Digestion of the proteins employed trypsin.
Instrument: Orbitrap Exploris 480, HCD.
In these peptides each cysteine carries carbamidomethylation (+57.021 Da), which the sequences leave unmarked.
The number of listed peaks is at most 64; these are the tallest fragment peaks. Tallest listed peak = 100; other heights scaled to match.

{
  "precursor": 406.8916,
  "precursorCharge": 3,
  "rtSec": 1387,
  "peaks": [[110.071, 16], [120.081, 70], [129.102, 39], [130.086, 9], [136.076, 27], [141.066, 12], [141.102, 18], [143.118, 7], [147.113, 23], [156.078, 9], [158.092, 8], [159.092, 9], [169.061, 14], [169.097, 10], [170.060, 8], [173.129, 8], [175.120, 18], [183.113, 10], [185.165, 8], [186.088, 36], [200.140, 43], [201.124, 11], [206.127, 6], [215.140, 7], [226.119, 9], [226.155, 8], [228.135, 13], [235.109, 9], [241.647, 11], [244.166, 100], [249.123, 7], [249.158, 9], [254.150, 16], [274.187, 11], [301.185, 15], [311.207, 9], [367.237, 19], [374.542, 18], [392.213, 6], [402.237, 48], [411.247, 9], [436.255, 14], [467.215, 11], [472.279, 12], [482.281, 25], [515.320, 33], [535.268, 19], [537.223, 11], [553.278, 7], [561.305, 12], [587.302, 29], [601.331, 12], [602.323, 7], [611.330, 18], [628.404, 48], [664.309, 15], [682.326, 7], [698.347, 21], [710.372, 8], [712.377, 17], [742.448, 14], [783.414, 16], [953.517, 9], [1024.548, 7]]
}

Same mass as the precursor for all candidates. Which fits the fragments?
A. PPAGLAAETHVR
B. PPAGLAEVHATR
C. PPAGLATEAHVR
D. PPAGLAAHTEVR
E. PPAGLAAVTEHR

C. Matches (b and y ions) = 11 for A, 8 for B, 14 for C, 9 for D and 8 for E.

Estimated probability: 0.99
Fragment ions:
110.071: imm(H)
158.092: y1-NH3
175.120: y1
206.127: y3 2+
241.647: y4 2+
274.187: y2
374.542: y11 3+
392.213: y7 2+
411.247: y3
436.255: b5
482.281: y4
561.305: y11 2+
611.330: y5
712.377: y6
783.414: y7
953.517: y9
1024.548: y10